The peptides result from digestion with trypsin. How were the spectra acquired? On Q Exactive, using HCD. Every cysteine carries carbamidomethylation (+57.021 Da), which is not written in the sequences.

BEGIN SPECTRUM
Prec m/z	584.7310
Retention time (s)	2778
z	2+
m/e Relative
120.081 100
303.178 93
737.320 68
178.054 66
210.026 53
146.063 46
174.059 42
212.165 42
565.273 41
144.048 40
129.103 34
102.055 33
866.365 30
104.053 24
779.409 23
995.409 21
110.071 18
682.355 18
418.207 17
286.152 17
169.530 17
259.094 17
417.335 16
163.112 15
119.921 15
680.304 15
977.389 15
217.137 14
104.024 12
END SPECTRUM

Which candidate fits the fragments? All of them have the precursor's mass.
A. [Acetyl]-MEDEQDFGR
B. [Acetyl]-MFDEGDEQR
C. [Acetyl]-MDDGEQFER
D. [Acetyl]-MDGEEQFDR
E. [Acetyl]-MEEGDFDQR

E
Match counts for b and y ions: 3 for A, 3 for B, 2 for C, 3 for D and 8 for E.

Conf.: very strong, 99%
Fragment annotation: {"y2": 303.178, "y3": 418.207, "y4": 565.273, "y5": 680.304, "y6": 737.320, "y7": 866.365, "y8": 995.409, "b1": 174.059, "y2-NH3": 286.152, "y8-H2O": 977.389, "a1": 146.063, "int EE": 259.094, "imm(E)": 102.055, "imm(M)": 104.053, "imm(F)": 120.081}